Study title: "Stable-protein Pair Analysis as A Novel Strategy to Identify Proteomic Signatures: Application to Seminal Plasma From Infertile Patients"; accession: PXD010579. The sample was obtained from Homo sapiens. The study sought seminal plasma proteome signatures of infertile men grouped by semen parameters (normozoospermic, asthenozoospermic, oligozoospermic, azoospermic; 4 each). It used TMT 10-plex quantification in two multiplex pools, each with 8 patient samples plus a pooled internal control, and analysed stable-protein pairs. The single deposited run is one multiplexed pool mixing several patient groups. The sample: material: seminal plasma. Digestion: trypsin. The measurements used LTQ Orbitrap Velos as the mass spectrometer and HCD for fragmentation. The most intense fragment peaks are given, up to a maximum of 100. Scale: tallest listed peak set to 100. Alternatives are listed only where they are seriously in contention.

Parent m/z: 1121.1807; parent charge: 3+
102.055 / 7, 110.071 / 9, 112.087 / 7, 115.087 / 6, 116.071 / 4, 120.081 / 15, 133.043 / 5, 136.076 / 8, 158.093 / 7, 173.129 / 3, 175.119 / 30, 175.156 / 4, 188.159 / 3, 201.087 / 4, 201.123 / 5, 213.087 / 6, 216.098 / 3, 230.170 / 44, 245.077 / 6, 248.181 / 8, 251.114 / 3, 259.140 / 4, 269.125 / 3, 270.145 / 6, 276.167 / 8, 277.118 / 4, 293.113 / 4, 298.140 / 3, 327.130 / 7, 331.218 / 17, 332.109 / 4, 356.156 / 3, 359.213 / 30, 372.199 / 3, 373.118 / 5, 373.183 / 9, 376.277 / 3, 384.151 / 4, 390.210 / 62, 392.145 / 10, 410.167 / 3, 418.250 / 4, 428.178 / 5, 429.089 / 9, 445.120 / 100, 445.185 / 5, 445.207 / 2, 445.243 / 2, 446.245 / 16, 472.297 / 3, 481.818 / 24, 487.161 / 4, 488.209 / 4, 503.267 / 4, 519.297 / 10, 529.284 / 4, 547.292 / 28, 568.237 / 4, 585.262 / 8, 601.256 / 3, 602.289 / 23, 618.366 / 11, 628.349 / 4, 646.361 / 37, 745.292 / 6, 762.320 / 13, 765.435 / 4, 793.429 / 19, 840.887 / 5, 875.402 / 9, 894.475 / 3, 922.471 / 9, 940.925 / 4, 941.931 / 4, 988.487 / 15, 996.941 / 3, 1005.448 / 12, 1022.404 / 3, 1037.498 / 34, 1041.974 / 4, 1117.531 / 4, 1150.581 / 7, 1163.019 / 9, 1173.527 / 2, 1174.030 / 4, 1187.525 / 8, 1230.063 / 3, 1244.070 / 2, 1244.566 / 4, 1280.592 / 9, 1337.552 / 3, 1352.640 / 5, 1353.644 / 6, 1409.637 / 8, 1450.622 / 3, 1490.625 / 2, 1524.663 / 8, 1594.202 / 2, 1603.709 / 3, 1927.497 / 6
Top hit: [+229.1629]-ESTVFEDLSDEAERDEYELLC[+57.0215]PDNTR
ID confidence: very strong, 99%
Modifications: a TMT 6/10/11-plex tag on the N-terminus and carbamidomethylation on C21 | Precursor error: +1.8 ppm | Backbone bonds with an ion: 22 of 25 | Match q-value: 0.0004 | Protein match: Lactotransferrin (LTF, P02788) | Protein's organism: Homo sapiens | Precursor neutral mass: 3360.520 Da | Order not shown by the fragments: S9-D10, A12-E13, P22-D23
Ion assignments: imm(E) 102.055, imm(R-NH3) 112.087, imm(F) 120.081, imm(C(cam)) 133.043, imm(Y) 136.076, y1-NH3 158.093, internal TV-CO 173.129, y1 175.119, internal EA 201.087, internal TV 201.123, internal PD 213.087, internal NT 216.098, cleaved tag 230.170, internal ED 245.077, y2-NH3 259.140, y2 276.167, internal FE 277.118, internal EY 293.113, internal PDN 327.130, a1 331.218, internal SDE 332.109, b1 359.213, y3-H2O 372.199, internal C[+57.0215]PD 373.118, y3-NH3 373.183, y3 390.210, internal FED 392.145, a2 418.250, internal PDNT 428.178, b2 446.245, internal C[+57.0215]PDN 487.161, y4-NH3 488.209, a3 519.297, b3-H2O 529.284, b3 547.292, y5-NH3 585.262, y5 602.289, a4 618.366, b4-H2O 628.349, b4 646.361, y6-NH3 745.292, y6 762.320, a5 765.435, b5 793.429, y13^2 840.887, y7 875.402, a6 894.475, b6 922.471, y15^2 940.925, y8 988.487, y16-NH3^2 996.941, y16^2 1005.448, b7 1037.498, y9 1117.531, b8 1150.581, y19^2 1163.019, b18^2 1187.525, b19^2 1244.070, b19^2 13C 1244.566, y10 1280.592, b10 1352.640, b10 13C 1353.644, y11 1409.637, y12 1524.663, b25^2 1594.202